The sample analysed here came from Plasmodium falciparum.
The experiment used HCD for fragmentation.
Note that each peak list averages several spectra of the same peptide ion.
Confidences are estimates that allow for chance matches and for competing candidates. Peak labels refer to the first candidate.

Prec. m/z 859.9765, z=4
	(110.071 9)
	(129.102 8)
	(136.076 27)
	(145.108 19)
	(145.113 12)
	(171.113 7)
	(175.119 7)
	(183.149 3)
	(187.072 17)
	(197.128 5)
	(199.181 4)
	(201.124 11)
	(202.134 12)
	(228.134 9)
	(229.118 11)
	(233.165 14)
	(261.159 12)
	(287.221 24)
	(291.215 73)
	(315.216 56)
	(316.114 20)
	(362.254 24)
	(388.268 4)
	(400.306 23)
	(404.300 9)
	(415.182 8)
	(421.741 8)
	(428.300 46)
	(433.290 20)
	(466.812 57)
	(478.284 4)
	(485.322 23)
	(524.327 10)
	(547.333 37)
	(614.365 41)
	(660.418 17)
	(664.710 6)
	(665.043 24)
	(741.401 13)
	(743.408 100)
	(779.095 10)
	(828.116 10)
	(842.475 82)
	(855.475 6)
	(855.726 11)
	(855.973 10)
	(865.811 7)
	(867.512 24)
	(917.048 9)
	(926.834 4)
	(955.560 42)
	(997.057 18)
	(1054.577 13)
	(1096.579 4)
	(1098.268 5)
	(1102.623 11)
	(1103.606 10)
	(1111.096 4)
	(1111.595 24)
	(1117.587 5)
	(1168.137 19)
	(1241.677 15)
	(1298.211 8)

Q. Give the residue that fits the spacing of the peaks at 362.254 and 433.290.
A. That is a gap of 71.036, so it matches alanine (A) (residue mass 71.037).

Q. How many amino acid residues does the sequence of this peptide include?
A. It contains 26 residues.

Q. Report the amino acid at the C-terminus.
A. The residue is lysine (K).

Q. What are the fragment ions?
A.
145.108 → tag ion
171.113 → int LG
187.072 → int GE
201.124 → int EV-CO
202.134 → b1
228.134 → int LN
229.118 → int EV
233.165 → int LF-CO
261.159 → int LF
287.221 → a2
291.215 → y1
315.216 → b2
316.114 → int GEE
362.254 → y2
400.306 → a3
415.182 → int GEEV
428.300 → b3
433.290 → y3
466.812 → y6 2+
485.322 → b4
524.327 → y7 2+
547.333 → y4
614.365 → b5
660.418 → y5
665.043 → y14 3+
741.401 → y16 3+
743.408 → b6
779.095 → y17 3+
828.116 → y18 3+
842.475 → b7
855.475 → precursor-H2O 4+
855.726 → precursor-NH3 4+
855.973 → precursor-NH3 4+ 13C
865.811 → y19 3+
867.512 → y12 2+
917.048 → y13 2+
955.560 → b8
997.057 → y14 2+
1054.577 → y15 2+
1102.623 → b9
1111.595 → y16 2+
1168.137 → y17 2+
1241.677 → y18 2+
1298.211 → y19 2+

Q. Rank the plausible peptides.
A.
1) [iTRAQ4plex]-GLLGEEVLFLNDC[Carbamidomethyl]VGK[iTRAQ4plex]EVEDK[iTRAQ4plex]INAAK[iTRAQ4plex] - secure

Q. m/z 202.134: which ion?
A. The peak at m/z 202.134 belongs to b1, i.e. the first residue (G), charge 1+.

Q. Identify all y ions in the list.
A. y1, y2, y3, y4, y5, y6, y7, y12, y13, y14, y15, y16, y17, y18 and y19.

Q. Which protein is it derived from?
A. Phosphoglycerate kinase (PGK, P27362), residues 86 to 111.